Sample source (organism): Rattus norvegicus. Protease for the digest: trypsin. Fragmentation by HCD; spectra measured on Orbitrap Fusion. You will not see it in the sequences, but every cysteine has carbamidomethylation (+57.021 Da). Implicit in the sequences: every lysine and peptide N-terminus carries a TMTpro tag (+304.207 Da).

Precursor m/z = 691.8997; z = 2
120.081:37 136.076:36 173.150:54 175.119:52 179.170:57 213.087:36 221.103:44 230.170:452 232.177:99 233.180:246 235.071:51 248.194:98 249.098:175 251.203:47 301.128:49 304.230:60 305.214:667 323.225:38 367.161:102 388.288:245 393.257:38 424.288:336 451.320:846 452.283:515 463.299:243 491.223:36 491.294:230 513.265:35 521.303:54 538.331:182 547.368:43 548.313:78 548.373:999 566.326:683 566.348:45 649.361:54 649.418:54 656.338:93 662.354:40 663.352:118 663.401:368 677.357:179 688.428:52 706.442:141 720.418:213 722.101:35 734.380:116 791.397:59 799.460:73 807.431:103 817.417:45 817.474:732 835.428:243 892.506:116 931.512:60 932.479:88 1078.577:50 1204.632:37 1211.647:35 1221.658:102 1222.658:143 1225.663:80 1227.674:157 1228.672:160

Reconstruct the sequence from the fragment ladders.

The precursor's neutral mass is 1381.785 Da, given m/z 691.8997 and charge 2+.

We read the y series from the C-terminus, starting from water plus a proton (19.018):
y1 451.320: +432.302 = K(+304.21)
y2 548.373: +97.053 = P
y3 649.418: +101.045 = T
y4 706.442: +57.024 = G
y ion 892.506: +186.064 = tentatively W, or A + D, or E + G, order unknown
Delta (MH+ - last y): 490.29 = W with the terminal +304.21

In the b series, reading runs from the N-terminus and begins at a proton (1.007):
b1 491.294: +490.287 = W with the terminal +304.21
b2 548.313: +57.019 = G
b3 677.357: +129.044 = E
b4 734.380: +57.023 = G
b5 835.428: +101.048 = T
b6 932.479: +97.051 = P
Beyond the last b ion, up to the whole peptide (MH+, less water): 432.30 = K(+304.21)

For the matched peptide, WGEGTPK, the calculated mass is 1381.785 Da.

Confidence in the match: 99%
Assigned peaks: 305.214 is cleaved tag; 451.320 is y1; 463.299 is a1; 491.294 is b1; 548.313 is b2; 548.373 is y2; 649.361 is a3; 649.418 is y3; 677.357 is b3; 688.428 is y4-H2O; 706.442 is y4; 734.380 is b4; 807.431 is a5; 817.417 is b5-H2O; 817.474 is y5-H2O; 835.428 is b5; 892.506 is y6; 932.479 is b6